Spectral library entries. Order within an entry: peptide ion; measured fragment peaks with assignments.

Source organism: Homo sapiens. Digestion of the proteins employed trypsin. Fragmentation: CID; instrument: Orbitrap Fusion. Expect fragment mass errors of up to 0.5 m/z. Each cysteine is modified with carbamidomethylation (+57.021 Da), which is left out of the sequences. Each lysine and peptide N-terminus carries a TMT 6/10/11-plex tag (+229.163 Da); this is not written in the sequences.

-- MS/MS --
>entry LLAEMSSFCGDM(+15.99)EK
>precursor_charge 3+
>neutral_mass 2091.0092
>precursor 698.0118
m/e,rel_int,assignment
326.9,127,
376.3,618,y1
377.2,112,y1 M+1
384.4,84,
394.6,181,
413.0,207,
438.1,79,
456.4,79,b2
463.6,382,
472.6,251,
484.1,171,
493.0,999,
498.2,93,
505.4,493,y2
506.3,127,y2 M+1
527.5,102,
546.1,858,
554.6,117,b8^2
555.5,96,
566.6,539,y7^2
589.6,128,
610.0,423,y8^2
618.2,78,
626.3,114,
634.7,124,b9^2
635.7,158,
652.4,259,y3
653.5,215,
654.3,124,
656.2,422,b4
657.3,139,b4 M+1
662.0,307,
670.9,258,
672.3,95,
677.0,947,
680.3,211,
686.3,471,
767.3,156,y4
785.2,112,b12-H2O^2
787.3,294,b5
788.4,141,b5 M+1
794.8,310,b12^2
806.3,109,y5-H2O
824.3,800,y5
825.3,278,y5 M+1
849.9,110,b13-H2O^2
850.9,84,
859.4,390,b13^2
874.2,274,b6
875.3,146,
899.5,136,
943.3,330,
944.5,172,
961.3,283,b7
962.3,150,b7 M+1
984.2,397,y6
985.2,176,y6 M+1
1090.3,146,
1091.3,104,
1108.2,293,
1109.3,234,
1110.5,83,
1268.4,154,b9
1269.4,128,b9 M+1
Reliability: confident, 99%

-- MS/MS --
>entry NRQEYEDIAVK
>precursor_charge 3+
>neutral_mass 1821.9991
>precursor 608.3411
m/e,rel_int,assignment
230.3,27,
250.7,11,
315.0,13,
365.4,41,
376.4,149,y1
377.3,20,y1 M+1
379.5,79,
408.3,11,
446.9,14,
461.0,26,b5^2
471.9,11,
475.4,152,y2
476.7,22,
495.9,16,
500.3,10,
501.3,18,
505.5,12,
510.1,10,
511.4,40,
517.0,14,
525.5,139,b6^2
534.3,74,
546.5,272,y3
547.7,43,y3 M+1
567.5,17,
573.7,238,b7-H2O^2
583.1,999,b7^2
587.2,41,
596.7,46,
599.9,19,
602.6,26,prec-H2O^3
639.5,175,b8^2
652.5,14,
658.6,24,
659.5,320,y4
660.7,66,
666.4,21,
669.5,11,
675.0,263,b9^2
710.6,10,
724.5,81,b10^2
733.3,12,
740.6,56,
757.4,13,
774.4,67,y5
775.5,16,y5 M+1
788.6,11,
797.5,32,
805.3,11,
824.5,28,
825.8,43,
833.0,119,
833.9,163,
834.9,132,
885.3,13,
886.2,11,
903.5,41,
1066.5,27,y7
1147.2,21,
1164.2,20,
Reliability: confident, 99%

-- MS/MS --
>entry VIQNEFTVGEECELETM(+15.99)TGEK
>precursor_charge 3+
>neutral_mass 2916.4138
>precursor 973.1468
m/e,rel_int,assignment
376.3,276,y1
473.3,149,
486.2,127,
505.3,139,y2
562.3,305,y3
663.3,470,y4
792.2,238,
810.2,294,y5
815.6,159,
847.1,162,
879.4,132,y13^2
893.2,146,
911.4,561,y6
912.8,111,
919.3,179,
931.8,141,
935.9,114,
937.2,196,
939.1,150,
939.8,221,b14^2
940.8,192,
941.8,142,
944.3,143,
945.3,167,
946.0,338,
946.9,291,
947.8,107,
950.2,114,
951.0,180,
951.9,513,
953.0,308,
954.8,585,
956.5,437,
957.5,204,
958.5,155,
961.0,999,
1022.2,153,
1023.4,112,
1038.2,131,
1039.3,157,
1040.3,314,y7
1048.3,119,
1054.6,116,b16^2
1061.4,229,b7
1065.2,135,
1066.4,129,
1117.8,113,y17^2
1119.3,360,b17-H2O^2
1135.1,146,
1160.4,962,b8
1161.3,307,b8 M+1
1162.3,117,
1169.8,128,
1178.1,127,
1178.8,113,b18^2
1217.4,123,b9
1222.6,139,
1223.4,133,
1262.5,206,b20-H2O^2
1271.5,221,b20^2
1346.6,209,b10
1382.3,117,
1459.7,164,
1475.8,127,b11
Reliability: confident, 99%